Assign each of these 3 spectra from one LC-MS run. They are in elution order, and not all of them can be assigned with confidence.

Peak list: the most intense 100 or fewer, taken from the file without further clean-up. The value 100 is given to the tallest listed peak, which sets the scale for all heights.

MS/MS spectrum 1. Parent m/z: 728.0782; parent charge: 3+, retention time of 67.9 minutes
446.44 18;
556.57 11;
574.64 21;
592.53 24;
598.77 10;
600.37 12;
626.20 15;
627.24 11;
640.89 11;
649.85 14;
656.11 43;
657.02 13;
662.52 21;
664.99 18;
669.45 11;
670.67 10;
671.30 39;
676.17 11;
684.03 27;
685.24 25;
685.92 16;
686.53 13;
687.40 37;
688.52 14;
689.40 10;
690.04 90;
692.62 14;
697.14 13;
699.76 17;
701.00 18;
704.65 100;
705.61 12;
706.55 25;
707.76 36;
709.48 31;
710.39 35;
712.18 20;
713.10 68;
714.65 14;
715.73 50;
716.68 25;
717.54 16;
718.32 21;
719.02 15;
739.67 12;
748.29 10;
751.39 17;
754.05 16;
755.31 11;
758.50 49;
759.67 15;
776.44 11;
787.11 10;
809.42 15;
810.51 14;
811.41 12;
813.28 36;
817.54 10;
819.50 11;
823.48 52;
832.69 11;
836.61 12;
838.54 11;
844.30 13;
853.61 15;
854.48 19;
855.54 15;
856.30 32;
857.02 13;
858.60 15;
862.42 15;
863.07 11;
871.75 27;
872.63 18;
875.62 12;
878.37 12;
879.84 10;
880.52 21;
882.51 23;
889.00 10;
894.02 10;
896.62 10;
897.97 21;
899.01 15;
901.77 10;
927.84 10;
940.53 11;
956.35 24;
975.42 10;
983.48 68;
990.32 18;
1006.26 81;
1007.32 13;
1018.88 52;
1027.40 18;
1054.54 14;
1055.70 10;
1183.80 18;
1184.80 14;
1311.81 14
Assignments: -
Match: none found

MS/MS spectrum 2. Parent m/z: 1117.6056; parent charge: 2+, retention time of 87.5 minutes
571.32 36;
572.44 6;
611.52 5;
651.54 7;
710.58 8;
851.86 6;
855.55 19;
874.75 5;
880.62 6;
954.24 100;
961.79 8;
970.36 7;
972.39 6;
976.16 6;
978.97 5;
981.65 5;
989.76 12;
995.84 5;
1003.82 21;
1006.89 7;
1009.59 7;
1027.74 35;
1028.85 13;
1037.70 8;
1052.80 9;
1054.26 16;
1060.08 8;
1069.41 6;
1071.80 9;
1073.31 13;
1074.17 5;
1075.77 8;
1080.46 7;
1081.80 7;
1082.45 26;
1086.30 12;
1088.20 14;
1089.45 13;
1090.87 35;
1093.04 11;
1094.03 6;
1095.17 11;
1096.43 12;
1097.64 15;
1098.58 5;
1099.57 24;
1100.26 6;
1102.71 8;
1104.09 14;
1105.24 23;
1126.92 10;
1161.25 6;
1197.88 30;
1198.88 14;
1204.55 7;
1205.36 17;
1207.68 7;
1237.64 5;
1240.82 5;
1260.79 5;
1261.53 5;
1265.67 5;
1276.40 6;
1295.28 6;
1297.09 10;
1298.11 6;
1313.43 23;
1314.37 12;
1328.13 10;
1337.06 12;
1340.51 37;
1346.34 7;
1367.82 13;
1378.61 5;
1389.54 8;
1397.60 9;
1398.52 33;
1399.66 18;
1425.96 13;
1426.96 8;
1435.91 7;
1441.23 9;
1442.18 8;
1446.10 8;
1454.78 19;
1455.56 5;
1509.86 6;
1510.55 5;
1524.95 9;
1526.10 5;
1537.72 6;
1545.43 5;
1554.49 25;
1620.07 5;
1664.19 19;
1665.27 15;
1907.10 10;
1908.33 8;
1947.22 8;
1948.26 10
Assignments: 571.32 y5 | 855.55 y7 | 1027.74 y9 | 1126.92 y10 | 1197.88 y11 | 1297.09 y12 | 1425.96 y13 | 1524.95 y14 | 1907.10 y18 | 954.24 y18++ | 1003.82 y19++ | 710.58 b7 | 1037.70 b10 | 1207.68 b12 | 1664.19 b16 | 1947.22 b19 | 1620.07 y15-H2O | 1090.87 b11-H2O | 572.44 y5 M+1 | 1028.85 y9 M+1 | 1198.88 y11 M+1 | 1298.11 y12 M+1 | 1426.96 y13 M+1 | 1526.10 y14 M+1 | 1665.27 b16 M+1 | 1948.26 b19 M+1
Match: DIVPGDIVEVAVGDK(+57.02)VPADIR
Assignment confidence: 0.45
Close rivals: DIVPGDIVEVAVGDK(+57.02)VPADLR [0.25]

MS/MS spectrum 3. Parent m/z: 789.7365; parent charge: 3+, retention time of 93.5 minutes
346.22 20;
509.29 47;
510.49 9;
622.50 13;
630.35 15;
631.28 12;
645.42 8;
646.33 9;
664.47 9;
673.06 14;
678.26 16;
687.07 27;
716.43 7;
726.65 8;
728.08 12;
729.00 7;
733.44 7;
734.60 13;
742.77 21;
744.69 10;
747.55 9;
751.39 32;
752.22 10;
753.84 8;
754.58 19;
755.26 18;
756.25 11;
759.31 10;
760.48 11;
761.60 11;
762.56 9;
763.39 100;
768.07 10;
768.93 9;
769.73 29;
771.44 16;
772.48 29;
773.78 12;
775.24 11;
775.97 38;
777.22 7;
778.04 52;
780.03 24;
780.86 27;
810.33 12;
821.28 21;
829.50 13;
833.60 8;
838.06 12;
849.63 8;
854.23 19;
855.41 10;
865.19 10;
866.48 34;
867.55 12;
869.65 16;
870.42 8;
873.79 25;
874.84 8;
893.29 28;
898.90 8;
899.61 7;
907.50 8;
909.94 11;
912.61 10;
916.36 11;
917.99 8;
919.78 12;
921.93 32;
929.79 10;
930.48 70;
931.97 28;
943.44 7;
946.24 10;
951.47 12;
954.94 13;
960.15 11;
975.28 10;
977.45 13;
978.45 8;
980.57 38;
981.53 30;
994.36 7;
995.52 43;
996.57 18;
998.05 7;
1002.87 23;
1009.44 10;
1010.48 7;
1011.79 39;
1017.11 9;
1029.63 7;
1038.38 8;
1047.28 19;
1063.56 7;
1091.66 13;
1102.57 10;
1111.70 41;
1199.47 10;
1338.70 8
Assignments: 346.22 y3 | 509.29 y4 | 622.50 y5 | 751.39 y6 | 866.48 y7 | 995.52 y8 | 1338.70 y11 | 726.65 y12++ | 829.50 b7 | 1029.63 b9 | 687.07 b12++ | 1011.79 b17++ | 1047.28 b18++ | 733.44 y6-H2O | 977.45 y8-H2O | 899.61 b8-NH3 | 630.35 b11++ or a6 | 510.49 y4 M+1 | 752.22 y6 M+1 | 867.55 y7 M+1 | 996.57 y8 M+1
Match: SVTKLEK(+43.01)SIDDLEDELYAQK
Assignment confidence: 0.65
Close rivals: SVTK(+43.01)LEKSIDDLEDELYAQK [0.15]; (+43.01)-SVTKLEKSIDDLEDELYAQK [0.05]
Protein match: Tropomyosin alpha-1 chain (Tpm1, P58771)

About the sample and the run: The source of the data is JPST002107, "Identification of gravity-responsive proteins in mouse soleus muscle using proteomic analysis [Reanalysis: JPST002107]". Sample from Mus musculus. Experimental condition: strain: C57BL/6J; material: soleus muscle; treatment: hindlimb unloading. Proteins were proteolysed with trypsin. Instrument of acquisition: LTQ Orbitrap Elite. Low-resolution MS/MS; allow 0.5 m/z on fragment masses.